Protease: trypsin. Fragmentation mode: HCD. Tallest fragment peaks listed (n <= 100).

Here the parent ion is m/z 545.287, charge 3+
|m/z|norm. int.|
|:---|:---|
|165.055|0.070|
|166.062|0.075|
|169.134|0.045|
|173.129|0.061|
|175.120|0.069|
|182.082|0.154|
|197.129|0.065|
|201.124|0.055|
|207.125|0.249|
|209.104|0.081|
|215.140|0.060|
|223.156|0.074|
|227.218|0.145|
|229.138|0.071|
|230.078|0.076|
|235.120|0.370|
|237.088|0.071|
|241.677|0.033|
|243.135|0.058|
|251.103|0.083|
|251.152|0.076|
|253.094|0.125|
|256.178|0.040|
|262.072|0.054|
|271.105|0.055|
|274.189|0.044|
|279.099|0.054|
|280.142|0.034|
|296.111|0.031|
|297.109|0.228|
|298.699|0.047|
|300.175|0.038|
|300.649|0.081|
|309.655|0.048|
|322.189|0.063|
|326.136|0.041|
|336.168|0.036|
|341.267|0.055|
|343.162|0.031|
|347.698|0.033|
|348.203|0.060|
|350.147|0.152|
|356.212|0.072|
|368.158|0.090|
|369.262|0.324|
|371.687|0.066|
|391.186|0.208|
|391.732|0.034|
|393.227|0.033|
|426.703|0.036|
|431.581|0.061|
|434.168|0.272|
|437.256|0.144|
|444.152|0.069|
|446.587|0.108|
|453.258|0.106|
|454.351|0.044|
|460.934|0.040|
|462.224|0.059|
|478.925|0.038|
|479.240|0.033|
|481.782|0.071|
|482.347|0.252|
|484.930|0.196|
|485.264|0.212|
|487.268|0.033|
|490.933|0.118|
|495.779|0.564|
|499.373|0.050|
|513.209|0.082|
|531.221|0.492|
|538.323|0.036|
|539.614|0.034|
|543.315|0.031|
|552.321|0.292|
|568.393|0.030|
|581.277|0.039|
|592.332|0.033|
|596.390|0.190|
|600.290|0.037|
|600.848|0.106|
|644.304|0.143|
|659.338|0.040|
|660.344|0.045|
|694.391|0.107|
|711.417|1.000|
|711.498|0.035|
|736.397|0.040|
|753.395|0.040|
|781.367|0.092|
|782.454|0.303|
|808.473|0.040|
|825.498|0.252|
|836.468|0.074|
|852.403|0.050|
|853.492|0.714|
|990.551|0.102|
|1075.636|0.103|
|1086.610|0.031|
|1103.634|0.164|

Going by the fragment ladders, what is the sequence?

The uncharged mass of the precursor at m/z 545.287 (3+) is 1632.839 Da.

With water plus a proton (19.018) as the starting point, the y ladder from the C-terminus reads:
y1 182.082: +163.064 = Y
y2 297.109: +115.027 = D
y3 434.168: +137.059 = H
y4 531.221: +97.053 = P
y5 644.304: +113.083 = L/I
y6 781.367: +137.063 = H
y7 852.403: +71.036 = A
Final y -> MH+: 781.44 = a stretch that the mass alone does not identify

b series (read from the N-terminus; start 1.007, a proton):
b2 256.178: +255.171 = possibly R + V (order not shown)
b3 369.262: +113.084 = L/I
b4 482.347: +113.085 = L/I
b5 596.390: +114.043 = N
b6 711.417: +115.027 = D
b7 782.454: +71.037 = A
b8 853.492: +71.038 = A
b9 990.551: +137.059 = H
b10 1103.634: +113.083 = L/I

Partial sequence: [gap 255.171]LLNDAAHLPHDY. Mass does not tell L from I, so L stands for either.

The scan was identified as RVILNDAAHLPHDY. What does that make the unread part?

255.171 = RV (calculated 255.170)
Calculated mass 1632.837 Da; observed 1632.839 Da.

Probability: 99%
Peak annotations:
ion	m/z
y1	182.082
internal PH-CO	207.125
internal AH	209.104
internal HL-CO	223.156
internal ND	230.078
internal PH	235.120
b4^2	241.677
internal HL	251.152
internal HD	253.094
b2	256.178
y2-H2O	279.099
internal AAH	280.142
y2	297.109
b5^2	298.699
internal AHL	322.189
a3	341.267
internal LND	343.162
b6-NH3^2	347.698
internal HLP	348.203
internal PHD	350.147
b6^2	356.212
b3	369.262
y6^2	391.186
b7^2	391.732
internal AAHL	393.227
y7^2	426.703
y3	434.168
a4	454.351
y8^2	462.224
b4	482.347
internal HLPH	485.264
b9-NH3^2	487.268
b9^2	495.779
y4-H2O	513.209
y4	531.221
p-NH3^3	539.614
b10-H2O^2	543.315
b10^2	552.321
a5	568.393
b11-NH3^2	592.332
b5	596.390
b11^2	600.848
y5	644.304
b6-NH3	694.391
b6	711.417
y6	781.367
b7	782.454
a8	825.498
b8-NH3	836.468
y7	852.403
b8	853.492
b9	990.551
a10	1075.636
b10-NH3	1086.610
b10	1103.634